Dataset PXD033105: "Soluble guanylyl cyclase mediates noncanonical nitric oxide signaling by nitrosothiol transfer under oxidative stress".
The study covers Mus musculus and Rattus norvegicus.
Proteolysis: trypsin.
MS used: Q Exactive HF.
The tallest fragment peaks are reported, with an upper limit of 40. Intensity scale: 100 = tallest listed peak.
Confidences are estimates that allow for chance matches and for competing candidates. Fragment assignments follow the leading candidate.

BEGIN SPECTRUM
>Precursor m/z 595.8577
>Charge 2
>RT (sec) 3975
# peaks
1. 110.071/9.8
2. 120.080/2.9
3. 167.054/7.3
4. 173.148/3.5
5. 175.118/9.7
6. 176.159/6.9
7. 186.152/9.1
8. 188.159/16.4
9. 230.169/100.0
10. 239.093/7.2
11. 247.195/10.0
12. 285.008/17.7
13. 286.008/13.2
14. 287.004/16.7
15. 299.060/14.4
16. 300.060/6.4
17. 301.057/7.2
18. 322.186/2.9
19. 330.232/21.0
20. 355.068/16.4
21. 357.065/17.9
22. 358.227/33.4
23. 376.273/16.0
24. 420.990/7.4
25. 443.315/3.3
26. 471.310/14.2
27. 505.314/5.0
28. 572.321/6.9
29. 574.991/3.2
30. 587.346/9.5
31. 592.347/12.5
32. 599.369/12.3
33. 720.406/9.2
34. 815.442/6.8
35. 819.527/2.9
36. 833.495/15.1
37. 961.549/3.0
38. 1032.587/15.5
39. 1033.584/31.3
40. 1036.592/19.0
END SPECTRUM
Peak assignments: {"y1 +K(tmt)": 376.27, "y3 +ES": 592.35, "y5 +GA": 720.41, "y6 +L": 833.50, "b1 +(tmt)-Q": 358.23, "b2 +L": 471.31, "b4 +GA": 599.37, "b6 +ES": 815.44, "a1": 330.23, "a2": 443.32, "precursor-NH3(2+)": 587.35, "tag ion": 230.17}
Putative peptide: (tmt)-QLGAESK(tmt)
Confidence: 0.80